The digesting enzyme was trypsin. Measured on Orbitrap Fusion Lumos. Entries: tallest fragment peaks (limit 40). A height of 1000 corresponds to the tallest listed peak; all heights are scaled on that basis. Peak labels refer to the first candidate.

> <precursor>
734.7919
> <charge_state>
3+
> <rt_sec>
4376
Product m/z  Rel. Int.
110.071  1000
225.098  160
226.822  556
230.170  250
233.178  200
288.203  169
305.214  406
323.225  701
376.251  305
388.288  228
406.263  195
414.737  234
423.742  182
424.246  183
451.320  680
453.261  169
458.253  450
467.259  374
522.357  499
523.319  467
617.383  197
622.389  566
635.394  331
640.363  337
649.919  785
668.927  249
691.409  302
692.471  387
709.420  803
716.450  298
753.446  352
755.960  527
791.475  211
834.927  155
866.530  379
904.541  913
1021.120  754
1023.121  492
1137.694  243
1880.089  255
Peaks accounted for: y1 +K[TMTpro] at 451.320; y2 +A at 522.357; y6 at 904.541; y7^2+ +K[TMTpro] at 668.927; b1 +[TMTpro]-T at 406.263; b3 +FS at 640.363; b4 +I at 753.446; b5 +I at 866.530; b6^2+ +K[TMTpro] at 649.919; b8^2+ +PN[Deamidated] at 755.960; b9^2+ +A at 791.475; cleaved tag at 305.214
Candidates, best first:
#1 [TMTpro]-TFSIIK[TMTpro]PN[Deamidated]AVAK[TMTpro] (98%)
Modified residues: a TMTpro tag on the N-terminus, a TMTpro tag on K6, deamidation on N8 and a TMTpro tag on K12; Calculated monoisotopic mass: 2201.3605 Da; Error: -3.0 ppm; Share of listed intensity explained: 35%; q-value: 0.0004